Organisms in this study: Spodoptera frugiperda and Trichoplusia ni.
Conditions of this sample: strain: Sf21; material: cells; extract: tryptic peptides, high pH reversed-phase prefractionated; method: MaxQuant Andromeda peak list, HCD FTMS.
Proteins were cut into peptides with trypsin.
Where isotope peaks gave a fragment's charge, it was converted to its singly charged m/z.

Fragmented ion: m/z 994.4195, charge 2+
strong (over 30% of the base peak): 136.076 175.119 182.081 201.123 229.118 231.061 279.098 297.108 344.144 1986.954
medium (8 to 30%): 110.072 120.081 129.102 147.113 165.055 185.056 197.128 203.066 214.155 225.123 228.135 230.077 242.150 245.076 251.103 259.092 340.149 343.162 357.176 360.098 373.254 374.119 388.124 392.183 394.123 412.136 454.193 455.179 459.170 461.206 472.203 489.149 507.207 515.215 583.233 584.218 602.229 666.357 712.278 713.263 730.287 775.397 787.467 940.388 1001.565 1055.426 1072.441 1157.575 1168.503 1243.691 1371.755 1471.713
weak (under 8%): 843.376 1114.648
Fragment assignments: 182.081 (y1 +Y), 297.108 (y2 +D), 412.136 (y3 +D), 242.150 (b2 +QL), 357.176 (b3 +D), 472.203 (b4 +D), 730.287 (b6 +EE), 843.376 (b7 +I), 1072.441 (b9 +DN), 279.098 (y2-H2O), 394.123 (y3-H2O), 507.207 (y4-H2O), 225.123 (b2-NH3), 340.149 (b3-NH3), 454.193 (b4-H2O), 455.179 (b4-NH3), 583.233 (b5-H2O), 584.218 (b5-NH3), 712.278 (b6-H2O), 713.263 (b6-NH3), 940.388 (b8-H2O), 1168.503 (b10-NH3), 214.155 (a2), 201.123 (internal LD-CO), 203.066 (internal DD-CO), 228.135 (internal NL), 229.118 (internal LD), 230.077 (internal DN), 231.061 (internal DD), 245.076 (internal DE), 259.092 (internal EE), 343.162 (internal IDN), 344.144 (internal LDD), 374.119 (internal DEE), 392.183 (internal LYD), 459.170 (internal DIDD), 489.149 (internal DDEE), 136.076 (imm. Y)
Rank 1: QLDDEEIDNLYDIDDY
Conf.: near certain
PTMs: none
Monoisotopic mass: 1986.8218 Da
Matched intensity: 69%
Cleavages seen: 9 of 15
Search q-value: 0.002
Precursor neutral mass: 1986.824 Da
Peptide ends: one end was not made by the enzyme
Residues the ladder does not order: Q1-L2, D8-N9, L10-I13